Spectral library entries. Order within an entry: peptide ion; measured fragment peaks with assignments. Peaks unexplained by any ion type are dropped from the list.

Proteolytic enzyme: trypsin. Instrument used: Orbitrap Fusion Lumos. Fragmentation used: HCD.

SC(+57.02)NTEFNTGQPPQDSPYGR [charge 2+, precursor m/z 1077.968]
- 175.119 ... 2% = y1+
- 232.140 ... 3% = y2+
- 248.070 ... 2% = b2+
- 463.162 ... 2% = b4+
- 492.256 ... 7% = y4+
- 574.195 ... 3% = b5-H2O+
- 579.290 ... 7% = y5+
- 592.207 ... 3% = b5+
- 694.320 ... 4% = y6+
- 721.263 ... 2% = b6-H2O+
- 739.274 ... 3% = b6+
- 836.288 ... 2% = b7-NH3+
- 853.317 ... 3% = b7+
- 919.427 ... 4% = y8+
- 936.352 ... 2% = b8-H2O+
- 937.336 ... 3% = b8-NH3+
- 1011.391 ... 2% = b9+
- 1016.481 ... 100% = y9+
- 1068.956 ... 7% = precursor-H2O++
- 1069.453 ... 11% = precursor-NH3++
- 1121.434 ... 9% = b10-H2O+
- 1122.420 ... 21% = b10-NH3+
- 1139.444 ... 30% = b10+
- 1144.546 ... 2% = y10+
- 1201.561 ... 8% = y11+
- 1302.612 ... 5% = y12+
- 1416.651 ... 7% = y13+
- 1563.722 ... 7% = y14+
- 1576.630 ... 2% = b14+
- 1663.667 ... 2% = b15+
- 1692.753 ... 2% = y15+
Match confidence: 0.99